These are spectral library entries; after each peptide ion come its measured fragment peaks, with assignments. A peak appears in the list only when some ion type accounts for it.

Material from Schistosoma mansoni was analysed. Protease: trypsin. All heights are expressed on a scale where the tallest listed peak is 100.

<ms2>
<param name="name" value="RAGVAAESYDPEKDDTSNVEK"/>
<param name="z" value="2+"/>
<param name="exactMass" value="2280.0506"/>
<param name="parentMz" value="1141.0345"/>
<productMz>258.144 276.153 375.222 384.237 455.271 526.310 638.335 655.362 677.343 742.375 792.370 877.446 888.389 905.441 1003.448 1020.472 1244.587 1246.565 1247.577 1261.590 1489.667</productMz>
<intensity>3 2 2 2 3 2 2 9 6 3 2 3 2 3 9 100 2 7 9 19 5</intensity>
<ann>"y2-18" "y2" "y3" "b4" "b5" "b6" "b7-17" "b7" "y6" "b8" "y7" "a9" "b17-17^2" "b9" "b19^2" "b10" "y11-17" "b12" "b12 M+1" "y11" "b14"</ann>
</ms2>
Confidence: 0.99

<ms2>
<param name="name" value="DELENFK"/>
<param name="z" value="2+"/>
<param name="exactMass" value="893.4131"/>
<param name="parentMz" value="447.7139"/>
<productMz>84.045 84.081 86.097 87.056 88.039 102.055 120.081 129.102 130.086 147.113 217.081 245.076 294.181 357.177 391.199 408.224 519.256 537.268 650.349</productMz>
<intensity>19 24 100 7 17 19 28 31 14 26 43 15 17 10 5 11 9 13 9</intensity>
<ann>"imm(E-18)" "imm(K-17)" "imm(L/I)" "imm(N)" "a1" "imm(E)" "imm(F)" "y1-18" "y1-17" "y1" "a2" "b2" "y2" "internal LEN" "y3-17" "y3" "y4-18" "y4" "y5"</ann>
</ms2>
Confidence: 0.99